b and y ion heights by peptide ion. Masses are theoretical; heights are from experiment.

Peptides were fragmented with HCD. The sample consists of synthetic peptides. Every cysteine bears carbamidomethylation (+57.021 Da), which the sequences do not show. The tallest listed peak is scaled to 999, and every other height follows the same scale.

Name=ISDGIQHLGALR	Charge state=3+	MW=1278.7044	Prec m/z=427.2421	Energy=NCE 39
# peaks
175.119/450 [y1+],
201.123/90 [b2+],
288.203/80 [y2+],
333.706/200 [y6++],
359.240/80 [y3+],
373.172/90 [b4+],
397.735/20 [y7++],
416.262/999 [y4+],
482.788/80 [y9++],
529.346/959 [y5+],
540.301/30 [y10++],
583.817/30 [y11++],
666.405/969 [y6+],
794.463/599 [y7+],
907.547/30 [y8+],
964.569/70 [y9+]
$$$$

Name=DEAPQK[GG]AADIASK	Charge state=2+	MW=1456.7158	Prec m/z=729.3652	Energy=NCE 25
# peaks
147.113/20 [y1+],
234.145/40 [y2+],
245.077/90 [b2+],
305.182/50 [y3+],
316.114/50 [b3+],
418.266/50 [y4+],
533.293/30 [y5+],
571.812/999 [y10++],
604.330/40 [y6+],
607.330/340 [y11++],
671.852/20 [y12++],
675.367/70 [y7+],
783.363/20 [b6+],
854.400/10 [b7+],
917.505/30 [y8+],
1040.464/20 [b9+],
1045.564/10 [y9+],
1142.616/90 [y10+],
1153.548/20 [b10+],
1213.654/10 [y11+],
1224.585/10 [b11+]
$$$$

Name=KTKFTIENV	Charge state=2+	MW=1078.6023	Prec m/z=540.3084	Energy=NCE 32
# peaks
118.086/460 [y1+],
230.150/270 [b2+],
232.129/879 [y2+],
358.245/210 [b3+],
360.226/60 [b6++],
361.172/100 [y3+],
424.747/130 [b7++],
474.256/90 [y4+],
481.769/260 [b8++],
505.313/140 [b4+],
606.361/310 [b5+],
719.445/519 [b6+],
848.488/999 [b7+],
850.467/150 [y7+],
951.515/240 [y8+],
962.531/440 [b8+]
$$$$